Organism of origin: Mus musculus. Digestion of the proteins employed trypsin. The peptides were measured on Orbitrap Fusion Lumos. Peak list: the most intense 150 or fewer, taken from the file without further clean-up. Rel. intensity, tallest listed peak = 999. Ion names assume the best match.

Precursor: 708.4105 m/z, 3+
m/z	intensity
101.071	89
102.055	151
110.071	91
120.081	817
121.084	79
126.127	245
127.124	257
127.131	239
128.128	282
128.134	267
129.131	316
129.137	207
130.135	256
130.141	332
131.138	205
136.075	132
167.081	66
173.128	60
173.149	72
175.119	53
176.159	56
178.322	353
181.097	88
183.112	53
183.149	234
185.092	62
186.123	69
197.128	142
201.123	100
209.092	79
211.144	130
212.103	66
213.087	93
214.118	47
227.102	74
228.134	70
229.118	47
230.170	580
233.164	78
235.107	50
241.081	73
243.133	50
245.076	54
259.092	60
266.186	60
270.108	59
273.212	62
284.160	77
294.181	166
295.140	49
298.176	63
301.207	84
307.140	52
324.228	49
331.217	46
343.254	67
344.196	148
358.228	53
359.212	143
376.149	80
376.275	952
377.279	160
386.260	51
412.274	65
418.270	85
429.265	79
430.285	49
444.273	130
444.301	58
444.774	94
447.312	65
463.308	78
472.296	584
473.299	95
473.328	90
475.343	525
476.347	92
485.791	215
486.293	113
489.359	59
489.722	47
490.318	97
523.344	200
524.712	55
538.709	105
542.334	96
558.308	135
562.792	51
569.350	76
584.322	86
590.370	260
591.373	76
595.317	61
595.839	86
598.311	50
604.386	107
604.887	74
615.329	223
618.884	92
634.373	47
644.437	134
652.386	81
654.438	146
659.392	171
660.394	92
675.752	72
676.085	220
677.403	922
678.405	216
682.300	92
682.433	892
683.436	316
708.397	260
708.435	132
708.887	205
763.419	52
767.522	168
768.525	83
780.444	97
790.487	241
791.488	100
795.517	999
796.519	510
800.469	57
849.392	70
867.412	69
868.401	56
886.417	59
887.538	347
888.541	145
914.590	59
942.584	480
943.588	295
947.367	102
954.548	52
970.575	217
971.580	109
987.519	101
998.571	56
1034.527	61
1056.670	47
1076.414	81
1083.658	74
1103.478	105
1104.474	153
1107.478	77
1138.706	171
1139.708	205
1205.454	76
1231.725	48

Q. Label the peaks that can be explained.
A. {"376.275": "y1 +K[TMT6plex]", "475.343": "y2 +V", "590.370": "y3 +D", "677.403": "y4 +S", "790.487": "y5 +L", "887.538": "y6 +P", "444.273": "y6(2+)", "359.212": "b1 +[TMT6plex]-E", "472.296": "b2 +L", "569.350": "b3 +P", "682.433": "b4 +L", "795.517": "b5 +I", "942.584": "b6 +F", "659.392": "y4-H2O", "970.575": "y7-H3PO4", "485.791": "y7-H3PO4(2+)", "1083.658": "y8-H3PO4", "542.334": "y8-H3PO4(2+)", "1138.706": "b8-H3PO4", "331.217": "a1", "444.301": "a2", "654.438": "a4", "767.522": "a5", "914.590": "a6", "675.752": "precursor-H3PO4(3+)", "173.128": "int. LS-CO", "183.112": "int. LS-H2O", "183.149": "int. LP-CO", "201.123": "int. LS", "211.144": "int. LP", "298.176": "int. PLS", "324.228": "int. LPL", "102.055": "immonium E", "120.081": "immonium F", "230.170": "whole tag", "126.127": "reporter", "127.124": "reporter", "127.131": "reporter", "128.128": "reporter", "128.134": "reporter", "129.131": "reporter", "129.137": "reporter", "130.135": "reporter", "130.141": "reporter", "131.138": "reporter", "121.084": "immonium F+i", "377.279": "y1+i", "444.774": "y6(2+)+i", "473.299": "b2+i", "476.347": "y2+i", "486.293": "y7-H3PO4(2+)+i", "591.373": "y3+i", "660.394": "y4-H2O+i", "678.405": "y4+i", "683.436": "b4+i", "768.525": "a5+i", "791.488": "y5+i", "796.519": "b5+i", "888.541": "y6+i", "943.588": "b6+i", "971.580": "y7-H3PO4+i", "1139.708": "b8-H3PO4+i"}

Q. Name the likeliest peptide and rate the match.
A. [TMT6plex]-ELPLIFIT[Phospho]PLSDVK[TMT6plex] (99%)

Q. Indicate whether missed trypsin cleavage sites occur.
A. No missed sites.

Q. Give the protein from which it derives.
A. Titin (Ttn, A2ASS6), residues 13626 to 13639.

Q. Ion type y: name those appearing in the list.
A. y1, y2, y3, y4, y5 and y6.